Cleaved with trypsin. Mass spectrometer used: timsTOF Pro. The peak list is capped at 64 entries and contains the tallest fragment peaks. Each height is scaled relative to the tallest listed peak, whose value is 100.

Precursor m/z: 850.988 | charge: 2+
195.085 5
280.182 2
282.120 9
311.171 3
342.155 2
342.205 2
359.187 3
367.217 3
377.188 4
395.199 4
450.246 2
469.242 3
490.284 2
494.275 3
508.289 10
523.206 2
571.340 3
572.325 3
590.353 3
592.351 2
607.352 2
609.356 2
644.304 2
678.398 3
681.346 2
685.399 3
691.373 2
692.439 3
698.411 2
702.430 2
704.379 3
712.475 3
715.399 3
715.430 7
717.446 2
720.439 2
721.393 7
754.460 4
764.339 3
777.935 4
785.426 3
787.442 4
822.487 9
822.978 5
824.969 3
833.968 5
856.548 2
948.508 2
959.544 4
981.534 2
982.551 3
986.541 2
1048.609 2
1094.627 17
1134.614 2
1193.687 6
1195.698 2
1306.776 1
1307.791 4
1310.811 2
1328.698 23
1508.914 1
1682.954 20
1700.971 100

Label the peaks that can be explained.
195.085 -> b2, 282.120 -> b3, 342.205 -> int(VIE), 377.188 -> b4-H2O, 395.199 -> b4, 490.284 -> b5-H2O, 508.289 -> b5, 607.352 -> b6, 698.411 -> y6-NH3, 702.430 -> b7-H2O, 715.430 -> y6, 720.439 -> b7, 721.393 -> b13++, 777.935 -> b14++, 822.487 -> y14++, 981.534 -> y8, 986.541 -> b9, 1094.627 -> y9, 1193.687 -> y10, 1306.776 -> y11, 1328.698 -> b12, 1700.971 -> precursor

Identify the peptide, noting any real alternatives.
1) GHSIIVIEHNLDLIK	0.99

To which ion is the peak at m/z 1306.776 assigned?
m/z 1306.776 is labelled y11, which refers to the last 11 residues (IVIEHNLDLIK), charge 1+.

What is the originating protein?
UvrABC system protein A (SAMN05444388_105175, A0A1M7BNG6), residues 873 to 887; number of other genes with the same peptide: 1.

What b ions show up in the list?
b2, b3, b4, b5, b6, b7, b9, b12, b13 and b14.